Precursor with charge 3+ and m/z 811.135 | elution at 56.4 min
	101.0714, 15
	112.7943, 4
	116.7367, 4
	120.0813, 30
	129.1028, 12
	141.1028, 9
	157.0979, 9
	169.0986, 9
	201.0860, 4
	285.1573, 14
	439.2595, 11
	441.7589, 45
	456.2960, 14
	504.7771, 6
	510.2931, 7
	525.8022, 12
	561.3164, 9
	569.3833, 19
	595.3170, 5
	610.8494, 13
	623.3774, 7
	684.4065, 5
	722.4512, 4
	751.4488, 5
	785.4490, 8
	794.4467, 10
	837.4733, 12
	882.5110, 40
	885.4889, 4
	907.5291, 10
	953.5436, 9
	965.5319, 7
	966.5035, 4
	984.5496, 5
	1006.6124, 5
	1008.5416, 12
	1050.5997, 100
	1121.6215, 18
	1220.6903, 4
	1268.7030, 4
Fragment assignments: y4 (456.30), y5 (569.38), y6 (684.41), y7 (785.45), y8 (882.51), y8++ (441.76), y9 (953.54), y10 (1050.60), y10++ (525.80), b2 (157.10), b3 (285.16), b8 (794.45), b9 (907.53), b10 (1006.61), b11 (1121.62), b12 (1268.70), a2 (129.10), internal PA-CO (141.10), internal PA (169.10), internal PLLD (439.26), internal PLLDA (510.29), internal PLLDAI (623.38), Q immonium (101.07), F immonium (120.08)
Candidate: GVQPLLDAIVDFLPAPTDIPAIR, 0.90
PTMs: none; Formula: C113H183N27O32; Calculated monoisotopic mass: 2430.3522 Da; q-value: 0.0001; Source protein: Elongation factor G (fusA, A0A1M6LYS9); Position in protein: 266-288; Order taken from the database: G1-V2, P4-A8, P20-R23

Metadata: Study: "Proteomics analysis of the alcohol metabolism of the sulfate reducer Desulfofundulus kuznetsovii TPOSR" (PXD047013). Sample species: Desulfofundulus sp. TPOSR. Conditions of this sample: strain: TPOSR (DSM 110707); genome: GCF_011393055.1; material: cells; treatment: lactate (20 mM) as electron donor; time: mid-exponential phase. The proteins underwent trypsin digestion. MS2 spectra: HCD, acquired on Orbitrap Exploris 480.